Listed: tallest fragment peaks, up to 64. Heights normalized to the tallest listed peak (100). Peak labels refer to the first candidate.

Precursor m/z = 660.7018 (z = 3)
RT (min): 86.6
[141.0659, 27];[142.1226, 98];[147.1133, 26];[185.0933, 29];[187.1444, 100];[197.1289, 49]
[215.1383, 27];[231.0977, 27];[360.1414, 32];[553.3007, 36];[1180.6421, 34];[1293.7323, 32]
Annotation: 147.1133: y1 | 187.1444: a2 | 197.1289: b2-18 | 215.1383: b2 | 231.0977: TE internal | 360.1414: TEE internal | 553.3007: y5 | 1180.6421: y11 | 1293.7323: y12
Possible peptides:
#1 ITTEEILGTKEIVGTTFK - 90%
Modified residues: none; Calculated mass: 1979.0827 Da; Precursor mass error: +0.5 ppm; Explained intensity: 70%; Backbone bonds with an ion: 5 of 17; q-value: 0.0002; Precursor neutral mass: 1979.084 Da

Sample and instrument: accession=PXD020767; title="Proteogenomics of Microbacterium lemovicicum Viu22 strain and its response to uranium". The sample under study is from Microbacterium sp. LEw-1055. Sample details: strain: Viu22. The proteins underwent trypsin digestion. The instrument in this experiment was Q Exactive HF.